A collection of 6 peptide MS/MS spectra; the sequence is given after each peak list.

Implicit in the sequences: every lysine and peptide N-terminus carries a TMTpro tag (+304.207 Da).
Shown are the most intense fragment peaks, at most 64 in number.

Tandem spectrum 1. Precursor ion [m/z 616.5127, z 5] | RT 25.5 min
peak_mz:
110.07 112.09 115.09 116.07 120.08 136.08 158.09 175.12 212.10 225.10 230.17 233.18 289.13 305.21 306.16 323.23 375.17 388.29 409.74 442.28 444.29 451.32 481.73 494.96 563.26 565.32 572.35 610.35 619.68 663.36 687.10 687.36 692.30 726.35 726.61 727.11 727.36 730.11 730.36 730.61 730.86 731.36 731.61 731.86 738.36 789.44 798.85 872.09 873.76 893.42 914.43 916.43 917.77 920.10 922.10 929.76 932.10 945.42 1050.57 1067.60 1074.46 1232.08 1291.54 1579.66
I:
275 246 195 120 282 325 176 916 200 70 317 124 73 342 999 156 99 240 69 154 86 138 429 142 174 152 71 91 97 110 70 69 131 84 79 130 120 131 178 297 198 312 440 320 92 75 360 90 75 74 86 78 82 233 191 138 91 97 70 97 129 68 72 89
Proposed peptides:
1. RQQEGFKPNYMENREQEMR - very strong, 99%
Modifications: only the fixed ones | Intensity explained: 49% | Taxon: Homo sapiens | Precursor neutral mass: 3077.527 Da
Peak labels:
306.16: y2
175.12: y1
481.73: y7++
798.85: y12++
305.21: intact tag
136.08: imm. Y
120.08: imm. F
112.09: imm. R-NH3
212.10: internal-PN
158.09: y1-NH3
563.26: y4
565.32: b9+++
494.96: b7+++
692.30: y5
1074.46: y8-NH3
663.36: b11+++
375.17: internal-PNY
945.42: y7-NH3
619.68: b10+++
1579.66: y12-NH3
289.13: y2-NH3
572.35: b2-NH3
1050.57: b6

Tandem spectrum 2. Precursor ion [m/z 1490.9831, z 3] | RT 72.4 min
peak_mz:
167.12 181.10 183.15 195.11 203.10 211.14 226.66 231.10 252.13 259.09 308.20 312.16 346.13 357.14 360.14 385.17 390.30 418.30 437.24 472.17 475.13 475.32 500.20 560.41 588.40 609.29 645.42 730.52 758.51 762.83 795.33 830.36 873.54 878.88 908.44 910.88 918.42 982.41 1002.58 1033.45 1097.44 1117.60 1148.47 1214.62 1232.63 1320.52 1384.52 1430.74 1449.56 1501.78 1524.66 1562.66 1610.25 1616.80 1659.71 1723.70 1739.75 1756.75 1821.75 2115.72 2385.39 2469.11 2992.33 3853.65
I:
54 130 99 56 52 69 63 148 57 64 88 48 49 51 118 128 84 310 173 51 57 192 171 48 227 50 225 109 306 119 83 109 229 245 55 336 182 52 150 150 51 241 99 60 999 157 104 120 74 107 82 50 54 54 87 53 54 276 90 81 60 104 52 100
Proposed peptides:
1. LGLGIDEDDPTADDTSAAVTEEMPPLEGDDDTSRM[Oxidation]EEVD - strong, 90%
Modifications: oxidation on M35 | Intensity explained: 81% | Taxon: Homo sapiens | Precursor neutral mass: 4469.927 Da
Peak labels:
1232.63: b9
910.88: y16++
418.30: b1
758.51: b5
1756.75: y16-CH4SO
878.88: y16-CH4SO++
1117.60: b8
873.54: b6
588.40: b3
645.42: b4
475.32: b2
918.42: y8-CH4SO
437.24: internal-PPLE
500.20: internal-PTADD
1320.52: y12-CH4SO
1002.58: b7
1033.45: y9-CH4SO
231.10: internal-TE
385.17: internal-DPTA
1430.74: b11
360.14: internal-TEE
730.52: a5
1501.78: b12
1384.52: y12
183.15: internal-PL-CO
1148.47: y10-CH4SO
308.20: internal-PPL
1659.71: y15-CH4SO
390.30: a1
1449.56: y13-CH4SO
211.14: internal-PL
259.09: internal-EE
1214.62: b9-H2O
475.13: internal-DEDD
195.11: internal-PP
1616.80: b13
167.12: internal-PP-CO
1723.70: y15
203.10: internal-TE-CO
982.41: y8
1097.44: y9
609.29: internal-PPLEGD
560.41: a3

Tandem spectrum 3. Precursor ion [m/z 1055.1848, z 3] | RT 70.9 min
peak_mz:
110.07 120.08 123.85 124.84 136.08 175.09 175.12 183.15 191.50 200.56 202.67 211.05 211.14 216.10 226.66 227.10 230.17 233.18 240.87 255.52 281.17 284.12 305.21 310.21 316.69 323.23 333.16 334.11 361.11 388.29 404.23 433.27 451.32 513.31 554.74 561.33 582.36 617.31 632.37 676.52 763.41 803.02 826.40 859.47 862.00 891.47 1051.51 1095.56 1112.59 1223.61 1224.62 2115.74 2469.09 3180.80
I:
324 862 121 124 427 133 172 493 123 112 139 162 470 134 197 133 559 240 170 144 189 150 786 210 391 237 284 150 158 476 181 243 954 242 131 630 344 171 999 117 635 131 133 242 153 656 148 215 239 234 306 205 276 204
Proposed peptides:
1. GAQAMQFGQPLVFDM[Oxidation]AYENYMK - strong, 90%
Modifications: oxidation on M15 | Intensity explained: 57% | Taxon: Homo sapiens | Precursor neutral mass: 3162.533 Da
Peak labels:
632.37: b4
451.32: y1
120.08: imm. F
305.21: intact tag
891.47: b6
763.41: b5
561.33: b3
183.15: internal-PL-CO
211.14: internal-PL
136.08: imm. Y
582.36: y2
1224.62: b9 isotope
333.16: internal-QFG
433.27: b2
859.47: y4
1223.61: b9
1095.56: b8
310.21: internal-PLV
334.11: internal-DM[Oxidation]A

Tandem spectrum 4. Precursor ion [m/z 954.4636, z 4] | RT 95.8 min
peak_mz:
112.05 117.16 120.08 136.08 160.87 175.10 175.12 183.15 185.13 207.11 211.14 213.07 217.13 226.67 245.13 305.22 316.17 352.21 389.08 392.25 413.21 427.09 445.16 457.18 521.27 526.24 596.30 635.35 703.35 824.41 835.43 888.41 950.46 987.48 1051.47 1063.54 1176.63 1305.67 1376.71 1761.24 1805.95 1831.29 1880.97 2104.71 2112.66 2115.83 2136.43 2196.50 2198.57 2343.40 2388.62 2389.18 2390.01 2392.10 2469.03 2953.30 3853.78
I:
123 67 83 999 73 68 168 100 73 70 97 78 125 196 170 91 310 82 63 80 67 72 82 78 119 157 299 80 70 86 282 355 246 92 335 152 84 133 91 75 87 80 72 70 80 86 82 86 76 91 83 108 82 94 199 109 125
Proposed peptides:
1. SGM[Oxidation]YEYYASEGQNPLPFALAELIDNSLSATSR - strong, 90%
Modifications: oxidation on M3 | Intensity explained: 58% | Taxon: Homo sapiens | Precursor neutral mass: 3813.825 Da
Peak labels:
136.08: imm. Y
888.41: b5
1051.47: b6
316.17: internal-PFA
596.30: b3
835.43: y8
950.46: y9
245.13: y2-NH3
175.12: y1
1063.54: y10
1305.67: y12
521.27: y5
183.15: internal-PL-CO
211.14: internal-PL
987.48: b6-CH4SO
305.22: intact tag
1376.71: y13
824.41: b5-CH4SO
1176.63: y11
120.08: imm. F
392.25: b1
185.13: internal-AL

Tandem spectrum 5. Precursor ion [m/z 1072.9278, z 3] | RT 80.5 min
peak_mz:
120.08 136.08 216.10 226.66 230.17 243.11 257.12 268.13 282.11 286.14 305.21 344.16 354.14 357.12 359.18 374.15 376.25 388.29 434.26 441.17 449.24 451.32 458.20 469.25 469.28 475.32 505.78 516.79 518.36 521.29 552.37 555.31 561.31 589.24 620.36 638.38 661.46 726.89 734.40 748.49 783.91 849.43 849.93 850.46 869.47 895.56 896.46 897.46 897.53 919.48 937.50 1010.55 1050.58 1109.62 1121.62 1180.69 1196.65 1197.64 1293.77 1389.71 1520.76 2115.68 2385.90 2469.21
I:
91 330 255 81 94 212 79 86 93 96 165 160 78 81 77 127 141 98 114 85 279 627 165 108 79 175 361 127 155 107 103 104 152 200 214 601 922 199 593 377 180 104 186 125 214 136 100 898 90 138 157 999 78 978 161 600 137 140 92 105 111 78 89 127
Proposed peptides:
1. ESVNYLVSQQNMLLIPTSFSPLK - very strong, 99%
Modifications: only the fixed ones | Intensity explained: 67% | Taxon: Homo sapiens | Precursor neutral mass: 3215.762 Da
Peak labels:
1010.55: b6
1109.62: b7
661.46: y3
897.46: b5
451.32: y1
638.38: y9-H2O++
1180.69: y8
734.40: b4
748.49: y4
136.08: imm. Y
216.10: internal-SQ
869.47: a5
620.36: b3
243.11: internal-QN
305.21: intact tag
458.20: internal-SQQN
344.16: internal-SQQ
1197.64: b8 isotope
1196.65: b8
895.56: y5
374.15: internal-QNM
434.26: b1
521.29: b2
286.14: internal-PTS
1293.77: y9
120.08: imm. F
268.13: internal-PTS-H2O
257.12: internal-QQ
359.18: internal-NML

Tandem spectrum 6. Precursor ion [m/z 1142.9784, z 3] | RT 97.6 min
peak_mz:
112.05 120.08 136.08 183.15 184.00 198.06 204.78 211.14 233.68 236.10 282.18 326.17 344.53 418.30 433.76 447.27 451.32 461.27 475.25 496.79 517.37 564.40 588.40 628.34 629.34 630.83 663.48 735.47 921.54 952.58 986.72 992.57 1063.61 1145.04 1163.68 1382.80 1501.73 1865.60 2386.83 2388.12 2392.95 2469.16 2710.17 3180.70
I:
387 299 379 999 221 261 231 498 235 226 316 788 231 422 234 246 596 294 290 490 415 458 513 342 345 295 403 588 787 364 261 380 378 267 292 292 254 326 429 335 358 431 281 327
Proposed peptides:
1. IVAFADAAVEPIDFPIAPVYAASMVLK - strong, 90%
Modifications: only the fixed ones | Intensity explained: 44% | Taxon: Homo sapiens | Precursor neutral mass: 3425.913 Da
Peak labels:
326.17: internal-VEP
921.54: b6
451.32: y1
735.47: b4
588.40: b3
564.40: y2
418.30: b1
517.37: b2
663.48: y3
992.57: b7
136.08: imm. Y
1063.61: b8
952.58: y6
282.18: internal-PIA
120.08: imm. F
1382.80: y10

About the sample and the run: Derived from Homo sapiens. The sample: strain: LNCaP; material: nuclear lysate. The sample was digested using trypsin. The mass spectrometer used was Orbitrap Exploris 480, with HCD as the fragmentation method.